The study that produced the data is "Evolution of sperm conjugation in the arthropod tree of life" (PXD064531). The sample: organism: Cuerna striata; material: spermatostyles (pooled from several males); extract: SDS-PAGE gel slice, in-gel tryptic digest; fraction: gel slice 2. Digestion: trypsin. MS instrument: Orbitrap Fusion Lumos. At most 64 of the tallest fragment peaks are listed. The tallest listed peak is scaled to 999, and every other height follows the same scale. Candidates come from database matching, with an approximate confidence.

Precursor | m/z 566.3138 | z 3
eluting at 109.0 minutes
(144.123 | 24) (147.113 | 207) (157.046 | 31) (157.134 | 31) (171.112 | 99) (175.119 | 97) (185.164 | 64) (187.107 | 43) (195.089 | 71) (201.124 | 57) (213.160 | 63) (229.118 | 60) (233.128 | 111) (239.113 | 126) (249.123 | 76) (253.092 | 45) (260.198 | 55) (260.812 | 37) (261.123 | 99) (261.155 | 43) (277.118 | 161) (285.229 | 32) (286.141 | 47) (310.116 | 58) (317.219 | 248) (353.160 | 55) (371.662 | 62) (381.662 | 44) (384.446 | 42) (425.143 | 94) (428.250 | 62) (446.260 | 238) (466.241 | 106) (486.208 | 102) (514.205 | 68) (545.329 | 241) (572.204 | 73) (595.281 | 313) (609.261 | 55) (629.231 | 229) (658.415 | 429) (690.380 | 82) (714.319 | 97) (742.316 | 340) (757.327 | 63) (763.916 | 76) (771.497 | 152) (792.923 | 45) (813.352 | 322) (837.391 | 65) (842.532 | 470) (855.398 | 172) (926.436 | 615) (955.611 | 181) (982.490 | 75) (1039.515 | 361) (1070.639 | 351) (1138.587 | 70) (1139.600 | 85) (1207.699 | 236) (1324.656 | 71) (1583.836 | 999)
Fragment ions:
ion	m/z
y1 +K	147.113
y2 +L	260.198
y3 +G	317.219
y4 +E	446.260
y5 +V	545.329
y6 +L	658.415
y7 +I	771.497
y8 +A	842.532
y9 +I	955.611
y10 +D	1070.639
y11 +H	1207.699
y13++ +DG	690.380
y14++ +F	763.916
y15 +G	1583.836
b2 +IG	171.112
b7	742.316
b7++	371.662
b8 +I	855.398
b9 +A	926.436
b10 +I	1039.515
y4-H2O	428.250
b8-H2O	837.391
a7	714.319
int. LV-CO	185.164
int. GH	195.089
int. DI-CO	201.124
int. LV	213.160
int. DI	229.118
int. HD	253.092
int. VEG	286.141
int. DGH	310.116
int. DGHD	425.143
Top hit: IGFDGHDIAILVEGLK (high, 99%)
Molecular formula: C78H125N19O23
Calculated mass: 1695.9196 Da
Error: -0.0 ppm
Backbone bonds with an ion: 14 of 15
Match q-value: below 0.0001
Observed mass: 1695.920 Da